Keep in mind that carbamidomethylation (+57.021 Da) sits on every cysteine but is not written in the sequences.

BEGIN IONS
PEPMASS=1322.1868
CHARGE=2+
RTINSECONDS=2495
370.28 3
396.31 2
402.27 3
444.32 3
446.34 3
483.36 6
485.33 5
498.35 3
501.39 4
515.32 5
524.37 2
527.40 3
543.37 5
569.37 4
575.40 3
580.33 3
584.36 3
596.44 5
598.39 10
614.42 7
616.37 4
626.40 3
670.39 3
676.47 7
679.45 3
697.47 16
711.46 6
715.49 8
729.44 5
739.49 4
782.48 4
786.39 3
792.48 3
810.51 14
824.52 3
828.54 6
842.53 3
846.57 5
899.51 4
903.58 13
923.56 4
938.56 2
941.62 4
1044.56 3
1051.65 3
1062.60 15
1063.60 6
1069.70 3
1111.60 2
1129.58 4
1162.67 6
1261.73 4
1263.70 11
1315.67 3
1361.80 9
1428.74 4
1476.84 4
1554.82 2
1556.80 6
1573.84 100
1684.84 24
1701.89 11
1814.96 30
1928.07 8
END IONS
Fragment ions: y_3 446.34; y_4 575.40; y_5 676.47; y_7 846.57; y_8 903.58; y_9 1063.60; y_10 1162.67; y_11 1263.70; y_13 2+ 739.49; b_6 543.37; b_7 614.42; b_8 715.49; b_10 941.62; b_11 1069.70; y_14-H2O 1556.80; y_15-H2O 1684.84; b_7-H2O 596.44; b_8-H2O 697.47; b_9-H2O 810.51; b_10-H2O 923.56; b_11-H2O 1051.65; a_5 444.32; a_6 515.32
Proposed peptides:
#1 LVDSGAATILQPDVTVCGGITEWLK [near certain]
Elemental formula: C117H191N29O38S
Precursor error: -1.3 ppm
Matched intensity: 35%
Bonds covered: 14 of 24
Precursor neutral mass: 2642.359 Da

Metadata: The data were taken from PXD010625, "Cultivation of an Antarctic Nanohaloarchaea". Experimental condition: run type: fraction series; organism: Candidatus Nanohaloarchaeum antarcticus with Halorubrum lacusprofundi (enrichment co-culture); material: cells (whole cell protein extract); extract: SDS-PAGE gel slice, in-gel trypsin digest; fraction: gel slice below 52 kDa. Protease for the digest: trypsin. MS instrument: Orbitrap Fusion Lumos. Fragments were measured at unit resolution, so match them within 0.5 m/z.